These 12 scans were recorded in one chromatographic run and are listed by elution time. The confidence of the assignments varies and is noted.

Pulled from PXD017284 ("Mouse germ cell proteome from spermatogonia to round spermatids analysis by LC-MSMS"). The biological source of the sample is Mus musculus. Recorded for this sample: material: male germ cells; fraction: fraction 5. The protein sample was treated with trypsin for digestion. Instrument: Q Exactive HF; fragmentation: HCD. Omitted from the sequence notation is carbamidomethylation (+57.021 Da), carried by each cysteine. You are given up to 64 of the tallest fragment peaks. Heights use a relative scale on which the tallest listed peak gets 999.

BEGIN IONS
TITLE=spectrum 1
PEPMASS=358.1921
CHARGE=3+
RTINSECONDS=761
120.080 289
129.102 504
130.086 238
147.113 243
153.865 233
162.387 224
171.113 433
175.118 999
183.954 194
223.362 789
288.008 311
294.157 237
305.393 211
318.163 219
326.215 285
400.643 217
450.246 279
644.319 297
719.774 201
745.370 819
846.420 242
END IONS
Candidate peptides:
#1 KPTTGHFQR via the M+1 peak	0.99
PTMs: none
Chemical formula: C47H74N16O13
Matched intensity: 42%
Residues whose order the peaks leave open: K1-P2, F7-Q8
Fragment matches:
- 120.08: F immonium
- 175.12: y1
- 294.16: y4²⁺
- 450.25: y3
- 644.32: y5
- 745.37: y6
- 846.42: y7

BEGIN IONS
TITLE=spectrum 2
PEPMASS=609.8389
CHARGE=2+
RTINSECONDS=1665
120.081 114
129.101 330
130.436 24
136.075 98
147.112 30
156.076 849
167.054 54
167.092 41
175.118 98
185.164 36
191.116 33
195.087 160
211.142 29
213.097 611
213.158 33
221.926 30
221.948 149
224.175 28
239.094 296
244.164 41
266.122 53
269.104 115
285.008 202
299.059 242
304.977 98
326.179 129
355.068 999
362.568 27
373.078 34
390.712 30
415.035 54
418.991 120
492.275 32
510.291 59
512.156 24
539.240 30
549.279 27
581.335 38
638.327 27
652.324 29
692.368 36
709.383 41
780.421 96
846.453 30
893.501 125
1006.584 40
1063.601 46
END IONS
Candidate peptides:
#1 KLMHQAALLGH	0.99
PTMs: none
Chemical formula: C54H91N17O13S
Matched intensity: 39%
Cleavage: one end was not made by the enzyme
Residues whose order the peaks leave open: K1-M3
Fragment matches:
- 156.08: y1
- 195.09: y2-H2O
- 213.10: y2
- 224.18: b2-H2O
- 326.18: y3
- 390.71: b7²⁺
- 492.28: b4-H2O
- 510.29: b4
- 581.34: y6
- 709.38: b6
- 780.42: b7
- 846.45: y8
- 893.50: b8
- 1006.58: b9
- 1063.60: b10

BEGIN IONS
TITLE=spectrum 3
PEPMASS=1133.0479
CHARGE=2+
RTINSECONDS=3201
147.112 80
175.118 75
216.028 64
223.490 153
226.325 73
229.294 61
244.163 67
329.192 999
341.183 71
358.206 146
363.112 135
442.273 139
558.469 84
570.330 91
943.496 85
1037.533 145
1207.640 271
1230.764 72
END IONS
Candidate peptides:
#1 AGGAASGGGGNNWGLSGSHVQLPGR via the M+1 peak	0.90
PTMs: none
Chemical formula: C94H146N34O32
Matched intensity: 61%
Residues whose order the peaks leave open: A1-W13, G14-L15, S16-V20, P23-G24
Fragment matches:
- 175.12: y1
- 329.19: y3
- 442.27: y4
- 570.33: y5
- 1037.53: y10
- 1207.64: y12

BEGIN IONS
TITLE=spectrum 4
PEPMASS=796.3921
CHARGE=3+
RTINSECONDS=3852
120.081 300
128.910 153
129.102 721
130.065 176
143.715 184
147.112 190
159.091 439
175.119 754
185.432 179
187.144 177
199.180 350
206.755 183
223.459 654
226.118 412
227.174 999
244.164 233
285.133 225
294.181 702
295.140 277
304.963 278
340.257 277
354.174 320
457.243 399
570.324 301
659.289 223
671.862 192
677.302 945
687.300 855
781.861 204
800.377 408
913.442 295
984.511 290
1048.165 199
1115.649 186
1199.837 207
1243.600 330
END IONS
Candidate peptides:
#1 HFFSGTPQQLSTAALLSGCHAR via the M+1 peak	0.90
PTMs: only the fixed ones
Chemical formula: C104H160N32O31S
Matched intensity: 38%
Residues whose order the peaks leave open: H1-F2, F3-T6, P7-L10, S11-A13, S17-A21
Fragment matches:
- 120.08: F immonium
- 175.12: y1
- 285.13: b2
- 354.17: internal-PQQ
- 457.24: y8²⁺
- 659.29: b6-H2O
- 677.30: b6
- 687.30: y6
- 800.38: y7
- 984.51: y9
- 1243.60: y12

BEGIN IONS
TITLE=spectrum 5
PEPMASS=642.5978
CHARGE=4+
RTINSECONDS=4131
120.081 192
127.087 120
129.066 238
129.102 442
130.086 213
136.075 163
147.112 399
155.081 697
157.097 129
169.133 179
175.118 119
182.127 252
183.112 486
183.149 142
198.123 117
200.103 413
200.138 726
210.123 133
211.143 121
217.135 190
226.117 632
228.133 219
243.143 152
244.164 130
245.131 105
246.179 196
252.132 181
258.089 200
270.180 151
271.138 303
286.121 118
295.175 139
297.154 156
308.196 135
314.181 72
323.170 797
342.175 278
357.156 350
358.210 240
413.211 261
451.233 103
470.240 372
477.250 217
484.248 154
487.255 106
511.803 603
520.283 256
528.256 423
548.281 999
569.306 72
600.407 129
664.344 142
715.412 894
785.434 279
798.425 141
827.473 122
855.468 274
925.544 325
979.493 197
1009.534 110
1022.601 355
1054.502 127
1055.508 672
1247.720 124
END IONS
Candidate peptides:
#1 GAAAAAAGQAGTVPPGAPGAPPLPGMAIVK via the M+1 peak	0.90
PTMs: none
Chemical formula: C114H188N32O33S
Matched intensity: 51%
Residues whose order the peaks leave open: G1-A2, G8-V13, P14-A17, P18-A20, P22-L23, P24-I28
Fragment matches:
- 129.07: b2
- 129.10: y1-H2O
- 130.09: y1-NH3
- 147.11: y1
- 200.10: b3
- 226.12: internal-PGA
- 243.14: a4
- 246.18: y2
- 252.13: internal-PPG
- 271.14: b4
- 286.12: internal-PGM
- 297.15: internal-APGA
- 308.20: internal-PPL
- 314.18: a5
- 323.17: internal-PPGA
- 342.18: b5
- 357.16: internal-PGMA
- 358.21: y7²⁺
- 413.21: b6
- 470.24: internal-PGMAI
- 484.25: b7
- 511.80: y10²⁺
- 569.31: internal-PGMAIV
- 715.41: y7
- 785.43: y17²⁺
- 925.54: y9
- 979.49: b13-H2O
- 1022.60: y10
- 1247.72: y13

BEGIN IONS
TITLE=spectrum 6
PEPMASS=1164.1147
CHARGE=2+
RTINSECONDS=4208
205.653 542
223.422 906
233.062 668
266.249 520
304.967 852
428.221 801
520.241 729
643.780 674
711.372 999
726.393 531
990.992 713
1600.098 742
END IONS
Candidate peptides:
#1 LQDYPSLSHIVVYVPSVHGSK via the M+2 peak	0.60
Fragment matches:
- 428.22: y4
- 520.24: b4
- 711.37: y7

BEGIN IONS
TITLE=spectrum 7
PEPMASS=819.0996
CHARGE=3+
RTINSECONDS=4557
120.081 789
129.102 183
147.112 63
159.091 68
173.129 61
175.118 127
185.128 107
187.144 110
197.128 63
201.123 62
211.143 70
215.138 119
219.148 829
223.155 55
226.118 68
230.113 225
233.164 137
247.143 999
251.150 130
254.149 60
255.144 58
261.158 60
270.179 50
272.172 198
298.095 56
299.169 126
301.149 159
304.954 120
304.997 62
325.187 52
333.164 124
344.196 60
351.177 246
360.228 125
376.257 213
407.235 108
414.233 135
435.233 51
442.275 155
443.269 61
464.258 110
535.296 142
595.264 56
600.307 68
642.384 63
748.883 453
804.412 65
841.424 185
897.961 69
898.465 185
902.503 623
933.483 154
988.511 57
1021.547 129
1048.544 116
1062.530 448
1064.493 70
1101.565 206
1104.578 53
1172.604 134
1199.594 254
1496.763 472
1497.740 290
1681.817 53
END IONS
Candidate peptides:
#1 VFLTQALGQPSLHCPYTVGLPR via the M+1 peak	0.99
PTMs: only the fixed ones
Chemical formula: C112H176N30O30S
Matched intensity: 76%
Residues whose order the peaks leave open: V1-F2, T4-Q5, G8-Q9, P10-L12, P15-Y16, T17-V18, G19-L20
Fragment matches:
- 120.08: F immonium
- 173.13: internal-SL-CO
- 175.12: y1
- 185.13: internal-AL
- 187.14: internal-LT-CO
- 197.13: internal-LT-H2O
- 201.12: internal-SL
- 211.14: internal-LP
- 215.14: internal-LT
- 219.15: a2
- 223.16: internal-LH-CO
- 226.12: internal-QP
- 230.11: internal-TQ
- 233.16: internal-FL-CO
- 247.14: b2
- 251.15: internal-LH
- 255.14: y2-NH3
- 261.16: internal-FL
- 270.18: internal-VGL
- 272.17: y2
- 298.10: internal-HC
- 299.17: internal-LGQ
- 301.15: internal-TQA
- 360.23: b3
- 414.23: internal-LTQA
- 435.23: internal-PSLH
- 442.28: y4
- 443.27: b4-H2O
- 595.26: internal-PSLHC
- 600.31: y10²⁺
- 642.38: y6
- 748.88: y13²⁺
- 841.42: y15²⁺
- 897.96: y16²⁺
- 898.47: y16²⁺ isotope
- 902.50: y8
- 933.48: y17²⁺
- 988.51: y18-H2O²⁺
- 1062.53: y9
- 1104.58: y20²⁺
- 1199.59: y10
- 1496.76: y13

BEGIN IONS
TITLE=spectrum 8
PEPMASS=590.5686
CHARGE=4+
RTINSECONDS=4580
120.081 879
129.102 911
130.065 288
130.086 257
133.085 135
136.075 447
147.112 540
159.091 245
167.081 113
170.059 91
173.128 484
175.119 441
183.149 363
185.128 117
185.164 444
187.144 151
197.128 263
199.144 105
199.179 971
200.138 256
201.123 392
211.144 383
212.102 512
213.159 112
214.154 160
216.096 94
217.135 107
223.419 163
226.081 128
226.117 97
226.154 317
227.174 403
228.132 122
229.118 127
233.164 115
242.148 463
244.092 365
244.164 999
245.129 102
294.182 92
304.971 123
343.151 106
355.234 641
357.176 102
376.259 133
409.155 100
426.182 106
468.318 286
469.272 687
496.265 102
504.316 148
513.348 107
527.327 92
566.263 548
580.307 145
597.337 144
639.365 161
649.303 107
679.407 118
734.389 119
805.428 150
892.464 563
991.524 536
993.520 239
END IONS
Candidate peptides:
#1 LLQLPNMTVENIVSAHQPQPK via the M+2 peak	0.98
PTMs: none
Chemical formula: C104H173N29O31S
Matched intensity: 45%
Residues whose order the peaks leave open: P5-N6, M7-I12
Fragment matches:
- 129.10: y1-H2O
- 130.09: y1-NH3
- 147.11: y1
- 199.18: a2
- 226.15: y2-H2O
- 227.17: b2
- 244.16: y2
- 355.23: b3
- 357.18: internal-ENI
- 468.32: b4
- 469.27: y4
- 496.27: y9²⁺
- 580.31: y5-NH3
- 597.34: y5
- 679.41: b6
- 734.39: y6
- 805.43: y7
- 892.46: y8
- 991.52: y9
- 993.52: b18²⁺

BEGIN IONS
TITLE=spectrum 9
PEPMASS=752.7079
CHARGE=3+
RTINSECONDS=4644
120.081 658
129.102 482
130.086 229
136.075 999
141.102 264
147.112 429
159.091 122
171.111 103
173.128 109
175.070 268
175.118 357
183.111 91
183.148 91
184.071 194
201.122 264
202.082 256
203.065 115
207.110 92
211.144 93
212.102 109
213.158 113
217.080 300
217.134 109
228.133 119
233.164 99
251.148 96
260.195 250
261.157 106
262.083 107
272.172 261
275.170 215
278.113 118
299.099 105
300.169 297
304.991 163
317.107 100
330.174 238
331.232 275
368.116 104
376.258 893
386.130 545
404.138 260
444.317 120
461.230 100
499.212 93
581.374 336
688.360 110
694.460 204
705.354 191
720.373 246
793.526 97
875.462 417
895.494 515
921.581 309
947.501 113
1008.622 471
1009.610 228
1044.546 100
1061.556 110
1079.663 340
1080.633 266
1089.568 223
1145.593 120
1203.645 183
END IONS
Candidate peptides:
#1 DSNSLAYYNM(ox)ASGAVIHLALK via the M+2 peak	0.99
PTMs: oxidation on M10
Chemical formula: C99H156N26O32S
Matched intensity: 41%
Residues whose order the peaks leave open: D1-S2, L5-M10, G13-A14
Fragment matches:
- 129.10: y1-H2O
- 130.09: y1-NH3
- 136.08: Y immonium
- 147.11: y1
- 175.07: a2
- 203.07: b2
- 228.13: internal-GAV
- 260.20: y2
- 299.10: b3-H2O
- 317.11: b3
- 331.23: y3
- 386.13: b4-H2O
- 404.14: b4
- 444.32: y4
- 499.21: b5-H2O
- 581.37: y5
- 694.46: y6
- 793.53: y7
- 921.58: y9
- 1008.62: y10
- 1079.66: y11

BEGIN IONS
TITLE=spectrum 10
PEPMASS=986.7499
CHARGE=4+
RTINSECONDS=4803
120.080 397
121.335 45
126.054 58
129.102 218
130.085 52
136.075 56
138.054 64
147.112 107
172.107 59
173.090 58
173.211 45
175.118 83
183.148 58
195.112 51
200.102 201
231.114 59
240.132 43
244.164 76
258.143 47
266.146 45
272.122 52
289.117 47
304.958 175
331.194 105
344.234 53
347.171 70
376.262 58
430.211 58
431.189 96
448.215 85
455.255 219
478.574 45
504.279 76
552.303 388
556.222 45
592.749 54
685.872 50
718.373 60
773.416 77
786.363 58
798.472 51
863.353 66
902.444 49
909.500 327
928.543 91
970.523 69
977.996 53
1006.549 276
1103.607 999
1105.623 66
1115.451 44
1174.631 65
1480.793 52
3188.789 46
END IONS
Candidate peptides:
#1 QAFTPSSTM(ox)MEVFLQEKPPAVATSTAAPPPPSSPLPSK via the M+3 peak	0.30
#2 QAFTPSSTMM(ox)EVFLQEKPPAVATSTAAPPPPSSPLPSK via the M+3 peak	0.30
Same sequence; the site is what is uncertain.
Fragment matches, taking the likeliest candidate:
- 120.08: F immonium
- 129.10: y1-H2O
- 130.09: y1-NH3
- 147.11: y1
- 172.11: a2
- 173.09: internal-AT
- 195.11: internal-PP
- 200.10: b2
- 240.13: internal-AAP
- 258.14: internal-EK
- 272.12: internal-PSS
- 331.19: y3
- 347.17: b3
- 430.21: b4-H2O
- 431.19: b4-NH3
- 448.22: b4
- 455.26: y9²⁺
- 552.30: y11²⁺
- 909.50: y9
- 1006.55: y10
- 1103.61: y11
- 1174.63: y12

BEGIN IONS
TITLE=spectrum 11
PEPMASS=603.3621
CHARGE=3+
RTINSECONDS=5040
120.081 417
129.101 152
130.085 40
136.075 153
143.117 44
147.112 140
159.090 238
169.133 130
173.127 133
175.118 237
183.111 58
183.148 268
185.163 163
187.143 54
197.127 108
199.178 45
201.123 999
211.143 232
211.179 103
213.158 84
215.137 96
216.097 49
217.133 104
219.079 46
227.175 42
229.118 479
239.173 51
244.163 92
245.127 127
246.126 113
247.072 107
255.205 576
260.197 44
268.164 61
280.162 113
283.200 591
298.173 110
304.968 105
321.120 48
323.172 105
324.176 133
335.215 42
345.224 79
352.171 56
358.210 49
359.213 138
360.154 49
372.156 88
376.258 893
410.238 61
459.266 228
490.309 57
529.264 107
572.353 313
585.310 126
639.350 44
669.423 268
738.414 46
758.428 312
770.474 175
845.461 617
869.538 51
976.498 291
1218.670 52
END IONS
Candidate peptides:
#1 LSPLPSLMVVTPLAQIK via the M+1 peak	0.90
PTMs: none
Chemical formula: C84H147N19O22S
Matched intensity: 22%
Residues whose order the peaks leave open: L1-S2, L4-V9, P12-Q15
Fragment matches:
- 129.10: y1-H2O
- 130.09: y1-NH3
- 147.11: y1
- 173.13: a2
- 183.11: b2-H2O
- 201.12: b2
- 260.20: y2
- 280.16: b3-H2O
- 298.17: b3
- 335.22: y6²⁺
- 410.24: internal-PLAQ
- 639.35: internal-PLPSLM
- 669.42: y6
- 770.47: y7
- 869.54: y8

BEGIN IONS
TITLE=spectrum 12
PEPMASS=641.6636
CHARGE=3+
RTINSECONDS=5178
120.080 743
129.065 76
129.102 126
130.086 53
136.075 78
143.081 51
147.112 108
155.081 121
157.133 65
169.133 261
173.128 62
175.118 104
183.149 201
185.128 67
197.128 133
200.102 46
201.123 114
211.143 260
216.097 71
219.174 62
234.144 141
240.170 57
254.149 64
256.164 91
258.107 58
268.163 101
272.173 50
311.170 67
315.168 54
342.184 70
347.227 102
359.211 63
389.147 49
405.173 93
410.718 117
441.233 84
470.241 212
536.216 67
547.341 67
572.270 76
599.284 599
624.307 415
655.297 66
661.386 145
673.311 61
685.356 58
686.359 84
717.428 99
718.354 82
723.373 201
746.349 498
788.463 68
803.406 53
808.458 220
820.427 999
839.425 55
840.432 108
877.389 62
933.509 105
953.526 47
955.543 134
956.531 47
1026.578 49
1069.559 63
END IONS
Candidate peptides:
#1 (+26)-LAMQEFMILPVGASSFR	0.90
PTMs: an acetaldehyde adduct on the N-terminus
Matched intensity: 64%
Residues whose order the peaks leave open: L1-A2, G12-F16
Fragment matches:
- 120.08: F immonium
- 129.07: internal-GA
- 169.13: internal-PV-CO
- 175.12: y1
- 183.15: a2
- 197.13: internal-PV
- 211.14: b2
- 216.10: internal-GAS
- 254.15: internal-PVG
- 258.11: internal-QE
- 315.17: internal-VGAS
- 342.18: b3
- 389.15: internal-MQE
- 405.17: internal-QEF
- 410.72: y8²⁺
- 470.24: b4
- 536.22: internal-MQEF
- 599.28: b5
- 624.31: y6
- 718.35: a6
- 723.37: y7
- 746.35: b6
- 803.41: y8-NH3
- 820.43: y8
- 877.39: b7
- 933.51: y9